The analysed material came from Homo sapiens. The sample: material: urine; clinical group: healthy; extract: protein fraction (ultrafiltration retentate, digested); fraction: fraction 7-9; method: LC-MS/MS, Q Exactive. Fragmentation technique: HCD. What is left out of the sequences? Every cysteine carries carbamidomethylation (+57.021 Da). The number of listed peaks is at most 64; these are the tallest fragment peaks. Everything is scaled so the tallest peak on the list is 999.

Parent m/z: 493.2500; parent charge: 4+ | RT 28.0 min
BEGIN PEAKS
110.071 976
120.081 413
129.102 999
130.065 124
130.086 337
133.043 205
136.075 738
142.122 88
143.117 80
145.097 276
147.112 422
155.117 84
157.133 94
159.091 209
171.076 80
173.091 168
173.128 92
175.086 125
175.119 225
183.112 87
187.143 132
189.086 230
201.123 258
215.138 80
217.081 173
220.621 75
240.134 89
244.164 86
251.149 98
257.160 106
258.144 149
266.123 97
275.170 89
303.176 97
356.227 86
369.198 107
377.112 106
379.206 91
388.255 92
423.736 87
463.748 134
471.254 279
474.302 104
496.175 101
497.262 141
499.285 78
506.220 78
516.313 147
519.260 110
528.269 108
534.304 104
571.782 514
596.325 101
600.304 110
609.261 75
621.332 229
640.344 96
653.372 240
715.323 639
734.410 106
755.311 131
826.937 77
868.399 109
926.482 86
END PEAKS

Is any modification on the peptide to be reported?
No modifications to list.

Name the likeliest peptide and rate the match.
KLNDEDLSECLHQIQK (90%)

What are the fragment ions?
ion	m/z
y1-18	129.102
imm. H	110.071
b6	715.323
y9^2	571.782
y1	147.112
y1-17	130.086
b4	471.254
y5	653.372
imm. C(cam)	133.043
y2-17	258.144
y4	516.313
y7^2	463.748
y8-18^2	519.260
b5	600.304
y8^2	528.269
internal-SEC	377.112
y2-18	257.160
y3	388.255
internal-LHQ	379.206
y2	275.170
b3	356.227
y7	926.482
y4-17	499.285

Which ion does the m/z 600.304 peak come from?
Ion: b5. m/z: 600.304. Corresponds to the first 5 residues (KLNDE), charge 1+.

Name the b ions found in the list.
b3, b4, b5 and b6.

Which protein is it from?
Cubilin (CUBN, O60494), residues 72 to 87.

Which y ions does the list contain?
y1, y2, y3, y4, y5, y7, y8 and y9.